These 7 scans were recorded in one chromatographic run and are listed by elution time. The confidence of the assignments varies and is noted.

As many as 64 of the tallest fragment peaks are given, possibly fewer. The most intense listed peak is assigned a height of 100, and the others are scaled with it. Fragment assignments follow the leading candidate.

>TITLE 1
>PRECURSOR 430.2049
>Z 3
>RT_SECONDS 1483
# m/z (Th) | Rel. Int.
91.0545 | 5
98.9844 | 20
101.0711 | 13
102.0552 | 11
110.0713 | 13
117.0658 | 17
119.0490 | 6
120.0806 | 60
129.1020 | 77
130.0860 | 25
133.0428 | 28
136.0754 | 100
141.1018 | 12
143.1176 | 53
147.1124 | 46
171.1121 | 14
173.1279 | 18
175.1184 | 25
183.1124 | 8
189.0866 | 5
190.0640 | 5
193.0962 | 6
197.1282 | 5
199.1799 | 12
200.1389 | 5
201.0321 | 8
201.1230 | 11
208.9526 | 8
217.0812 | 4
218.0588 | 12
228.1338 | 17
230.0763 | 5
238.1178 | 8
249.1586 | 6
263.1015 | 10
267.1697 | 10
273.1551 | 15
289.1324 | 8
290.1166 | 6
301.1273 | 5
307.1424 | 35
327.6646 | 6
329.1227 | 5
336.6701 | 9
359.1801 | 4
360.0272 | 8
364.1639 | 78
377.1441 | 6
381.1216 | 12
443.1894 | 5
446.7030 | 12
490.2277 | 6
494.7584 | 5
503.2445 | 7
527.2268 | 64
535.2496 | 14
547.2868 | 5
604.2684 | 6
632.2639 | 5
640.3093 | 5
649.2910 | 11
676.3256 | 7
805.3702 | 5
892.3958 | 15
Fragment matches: {"147.1124": "y1 +K", "307.1424": "y2 +C(cam)", "364.1639": "y3 +G", "527.2268": "y4 +Y", "640.3093": "y5 +L", "273.1551": "b2 +(cam)-SK", "535.2496": "b4 +FD", "649.2910": "b5 +N", "129.1020": "y1-H2O", "130.0860": "y1-NH3", "289.1324": "y2-H2O", "290.1166": "y2-NH3", "632.2639": "b5-NH3", "117.0658": "a1", "190.0640": "GC(cam)-CO internal", "200.1389": "NL-CO internal", "218.0588": "GC(cam) internal", "228.1338": "NL internal", "230.0763": "DN internal", "263.1015": "FD internal", "377.1441": "FDN internal", "381.1216": "YGC(cam) internal", "490.2277": "FDNL internal", "120.0806": "imm(F)", "133.0428": "imm(C(cam))", "136.0754": "imm(Y)"}
First choice: (cam)-SKFDNLYGC(cam)K (confidence 65%); SK(cam)FDNLYGC(cam)K (confidence 5%)
Localization is not certain.

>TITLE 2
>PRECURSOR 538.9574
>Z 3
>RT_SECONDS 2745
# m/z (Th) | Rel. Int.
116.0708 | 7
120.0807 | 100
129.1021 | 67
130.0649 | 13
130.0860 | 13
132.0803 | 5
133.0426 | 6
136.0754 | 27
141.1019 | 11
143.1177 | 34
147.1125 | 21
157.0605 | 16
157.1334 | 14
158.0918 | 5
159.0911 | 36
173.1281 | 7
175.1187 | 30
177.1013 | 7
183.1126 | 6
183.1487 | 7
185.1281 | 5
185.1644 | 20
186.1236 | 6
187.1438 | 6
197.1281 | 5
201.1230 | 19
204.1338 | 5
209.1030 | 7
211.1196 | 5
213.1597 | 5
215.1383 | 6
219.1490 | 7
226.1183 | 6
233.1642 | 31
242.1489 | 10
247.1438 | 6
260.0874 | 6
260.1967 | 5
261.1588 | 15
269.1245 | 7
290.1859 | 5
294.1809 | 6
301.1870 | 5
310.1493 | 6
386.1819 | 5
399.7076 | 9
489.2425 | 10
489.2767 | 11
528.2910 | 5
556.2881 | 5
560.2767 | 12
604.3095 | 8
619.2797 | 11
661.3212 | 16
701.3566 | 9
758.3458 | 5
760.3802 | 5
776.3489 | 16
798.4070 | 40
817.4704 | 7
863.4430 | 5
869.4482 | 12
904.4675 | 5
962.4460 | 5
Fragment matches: {"175.1187": "y1 +R", "489.2425": "y4 +GQE", "560.2767": "y5 +A", "661.3212": "y6 +T", "776.3489": "y7 +D", "962.4460": "y8 +W", "528.2910": "b8++", "158.0918": "y1-NH3", "758.3458": "y7-H2O", "141.1019": "b2-H2O++", "143.1177": "a1", "159.0911": "imm(W)"}
First choice: (cam)-IKLQIWDTAGQER (confidence 70%); IK(cam)LQIWDTAGQER (confidence 5%)
Localization is not certain.

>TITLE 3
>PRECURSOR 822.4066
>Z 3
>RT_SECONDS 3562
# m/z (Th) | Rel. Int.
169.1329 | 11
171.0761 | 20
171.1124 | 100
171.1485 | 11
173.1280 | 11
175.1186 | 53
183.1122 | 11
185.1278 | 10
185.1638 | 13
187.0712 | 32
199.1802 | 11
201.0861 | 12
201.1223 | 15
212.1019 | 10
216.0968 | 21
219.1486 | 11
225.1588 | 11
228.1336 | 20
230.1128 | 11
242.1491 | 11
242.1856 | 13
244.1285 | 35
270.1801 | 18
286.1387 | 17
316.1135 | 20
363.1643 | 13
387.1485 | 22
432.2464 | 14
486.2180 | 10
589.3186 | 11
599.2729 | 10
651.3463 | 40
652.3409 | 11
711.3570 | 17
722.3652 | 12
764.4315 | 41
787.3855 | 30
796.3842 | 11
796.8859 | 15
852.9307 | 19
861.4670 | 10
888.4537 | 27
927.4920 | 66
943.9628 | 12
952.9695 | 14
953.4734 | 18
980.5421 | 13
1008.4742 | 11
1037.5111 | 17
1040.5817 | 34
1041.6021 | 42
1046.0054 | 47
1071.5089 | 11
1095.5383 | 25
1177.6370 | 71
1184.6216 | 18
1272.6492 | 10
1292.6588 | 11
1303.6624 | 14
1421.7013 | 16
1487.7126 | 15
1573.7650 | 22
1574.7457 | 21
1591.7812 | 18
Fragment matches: {"175.1186": "y1 +R", "651.3463": "y5", "764.4315": "y6 +L", "927.4920": "y7 +Y", "1040.5817": "y8 +L", "1177.6370": "y9 +H", "589.3186": "y9++", "1292.6588": "y10 +D", "1421.7013": "y11 +E", "711.3570": "y11++", "171.1124": "b2 +AV", "270.1801": "b3 +V", "242.1856": "a3", "286.1387": "VGE internal", "387.1485": "EE(cam)A internal"}
First choice: AVVGEE(cam)ALSMEDHLYLSFLER (confidence 15%); AVVGE(cam)EALSMEDHLYLSFLER (confidence 15%)
Localization is not certain.

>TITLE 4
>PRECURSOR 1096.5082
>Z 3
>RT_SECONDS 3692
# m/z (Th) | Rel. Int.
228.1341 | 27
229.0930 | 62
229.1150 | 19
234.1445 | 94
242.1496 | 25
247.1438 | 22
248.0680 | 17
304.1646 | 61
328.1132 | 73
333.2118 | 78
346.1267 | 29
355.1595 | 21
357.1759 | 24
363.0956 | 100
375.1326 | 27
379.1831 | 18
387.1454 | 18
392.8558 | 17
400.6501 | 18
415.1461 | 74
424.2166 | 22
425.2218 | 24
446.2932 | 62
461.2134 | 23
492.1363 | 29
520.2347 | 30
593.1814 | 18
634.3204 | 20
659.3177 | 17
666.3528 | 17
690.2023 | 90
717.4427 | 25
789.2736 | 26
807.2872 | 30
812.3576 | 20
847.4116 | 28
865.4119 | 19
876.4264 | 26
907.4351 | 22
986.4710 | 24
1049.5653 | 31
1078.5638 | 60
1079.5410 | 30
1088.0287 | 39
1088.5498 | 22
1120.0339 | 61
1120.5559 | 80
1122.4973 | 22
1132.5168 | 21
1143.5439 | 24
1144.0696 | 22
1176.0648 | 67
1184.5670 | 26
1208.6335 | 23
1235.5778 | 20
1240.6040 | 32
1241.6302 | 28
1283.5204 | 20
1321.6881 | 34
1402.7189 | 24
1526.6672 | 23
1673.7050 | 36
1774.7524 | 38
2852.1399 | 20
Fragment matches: {"234.1445": "y2 +SK", "333.2118": "y3 +V", "446.2932": "y4 +L", "717.4427": "y7 +GTL", "1049.5653": "y11", "1321.6881": "y15", "1120.0339": "y23++", "1240.6040": "y25++ +LQ", "346.1267": "b3 +ESE", "593.1814": "b5 +SC(cam)", "807.2872": "b7 +DV", "328.1132": "b3-H2O", "415.1461": "b4-H2O", "690.2023": "b6-H2O", "789.2736": "b7-H2O", "363.0956": "SC(cam)D internal", "375.1326": "C(cam)DV internal", "461.2134": "QGFQ internal", "492.1363": "ESC(cam)D internal"}
First choice: ESESC(cam)DVLQGFQLTHSM(ox)GGGTGSGMGTLLVSK via the M+1 peak (confidence 75%); ESESC(cam)DVLQGFQLTH(ox)SMGGGTGSGMGTLLVSK via the M+1 peak (confidence 10%)
Localization is not certain.

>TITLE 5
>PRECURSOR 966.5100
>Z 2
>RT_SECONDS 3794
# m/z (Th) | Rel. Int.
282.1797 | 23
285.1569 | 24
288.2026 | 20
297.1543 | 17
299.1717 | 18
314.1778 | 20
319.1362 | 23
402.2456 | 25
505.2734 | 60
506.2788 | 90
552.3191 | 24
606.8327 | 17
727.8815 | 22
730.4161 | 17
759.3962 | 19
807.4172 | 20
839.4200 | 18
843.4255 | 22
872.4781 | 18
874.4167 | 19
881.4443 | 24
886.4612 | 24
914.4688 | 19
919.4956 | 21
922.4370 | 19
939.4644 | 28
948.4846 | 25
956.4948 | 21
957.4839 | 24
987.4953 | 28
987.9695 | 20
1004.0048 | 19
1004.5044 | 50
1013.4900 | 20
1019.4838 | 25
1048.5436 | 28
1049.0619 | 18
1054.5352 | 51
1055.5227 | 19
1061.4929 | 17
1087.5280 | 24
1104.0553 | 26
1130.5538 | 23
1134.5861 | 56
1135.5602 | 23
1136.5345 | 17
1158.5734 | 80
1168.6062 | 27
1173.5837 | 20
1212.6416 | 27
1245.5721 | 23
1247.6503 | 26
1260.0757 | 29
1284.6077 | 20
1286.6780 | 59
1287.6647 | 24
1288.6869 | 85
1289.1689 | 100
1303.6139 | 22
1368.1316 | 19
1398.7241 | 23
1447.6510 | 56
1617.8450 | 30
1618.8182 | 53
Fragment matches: {"402.2456": "y4", "759.3962": "y7 +EID", "874.4167": "y8 +D", "987.4953": "y9 +I", "1134.5861": "y10 +F", "1247.6503": "y11 +I", "1617.8450": "y14 +PC(cam)I", "314.1778": "b3 +KNA", "297.1543": "b3-NH3", "1284.6077": "b11-NH3", "957.4839": "p-NH3++"}
First choice: KNAPC(cam)IIFIDEIDAVGR via the M+1 peak (confidence 80%)

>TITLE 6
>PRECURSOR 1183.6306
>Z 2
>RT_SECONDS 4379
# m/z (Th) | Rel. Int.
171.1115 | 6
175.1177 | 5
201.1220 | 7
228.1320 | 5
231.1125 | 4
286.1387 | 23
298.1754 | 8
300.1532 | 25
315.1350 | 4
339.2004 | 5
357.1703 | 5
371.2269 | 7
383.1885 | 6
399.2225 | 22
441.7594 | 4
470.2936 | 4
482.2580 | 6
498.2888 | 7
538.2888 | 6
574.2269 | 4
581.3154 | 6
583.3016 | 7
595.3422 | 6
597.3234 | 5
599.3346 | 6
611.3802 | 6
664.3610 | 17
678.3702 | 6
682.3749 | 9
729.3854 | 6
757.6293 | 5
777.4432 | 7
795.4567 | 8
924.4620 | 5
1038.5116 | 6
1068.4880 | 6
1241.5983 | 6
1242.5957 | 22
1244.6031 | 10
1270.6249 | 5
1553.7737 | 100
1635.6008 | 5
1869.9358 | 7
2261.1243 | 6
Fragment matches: {"538.2888": "y4", "924.4620": "y7 +VE(cam)T", "1038.5116": "y8 +N", "1242.5957": "y10 +GF", "1553.7737": "y13 +PTI", "171.1115": "b2 +LG", "300.1532": "b3 +E", "399.2225": "b4 +V", "498.2888": "b5 +V", "599.3346": "b6 +T", "682.3749": "b7-H2O", "795.4567": "b8-H2O", "371.2269": "a4", "470.2936": "a5", "201.1220": "VT internal", "286.1387": "VE(cam) internal"}
First choice: LGEVVTTIPTIGFNVE(cam)TVEYK (confidence 65%); LGEVVTTIPTIGFNVETVE(cam)YK (confidence 10%)
Localization is not certain.

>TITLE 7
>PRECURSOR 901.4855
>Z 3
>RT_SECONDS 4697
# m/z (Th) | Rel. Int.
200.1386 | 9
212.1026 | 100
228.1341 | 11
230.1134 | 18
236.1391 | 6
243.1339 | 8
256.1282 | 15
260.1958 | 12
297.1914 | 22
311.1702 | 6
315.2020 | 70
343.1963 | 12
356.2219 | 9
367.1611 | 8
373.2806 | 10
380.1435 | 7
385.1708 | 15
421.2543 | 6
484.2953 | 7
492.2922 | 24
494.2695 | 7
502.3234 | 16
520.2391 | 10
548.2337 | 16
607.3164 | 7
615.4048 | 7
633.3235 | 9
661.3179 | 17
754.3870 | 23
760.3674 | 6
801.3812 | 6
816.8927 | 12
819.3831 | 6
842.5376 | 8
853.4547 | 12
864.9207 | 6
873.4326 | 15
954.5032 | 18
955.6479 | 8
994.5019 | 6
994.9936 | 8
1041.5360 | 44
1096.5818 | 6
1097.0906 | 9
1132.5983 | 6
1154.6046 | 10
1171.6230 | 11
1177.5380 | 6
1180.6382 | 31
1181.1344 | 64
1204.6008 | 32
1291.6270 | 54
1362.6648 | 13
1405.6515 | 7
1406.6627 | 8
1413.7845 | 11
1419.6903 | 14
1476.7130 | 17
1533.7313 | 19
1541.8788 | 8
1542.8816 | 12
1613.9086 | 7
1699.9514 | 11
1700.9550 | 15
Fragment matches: none
First choice: not identified

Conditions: Sample from Phaeodactylum tricornutum. Sample details: material: cells. Cleavage enzyme: trypsin. Instrument = Q Exactive Plus.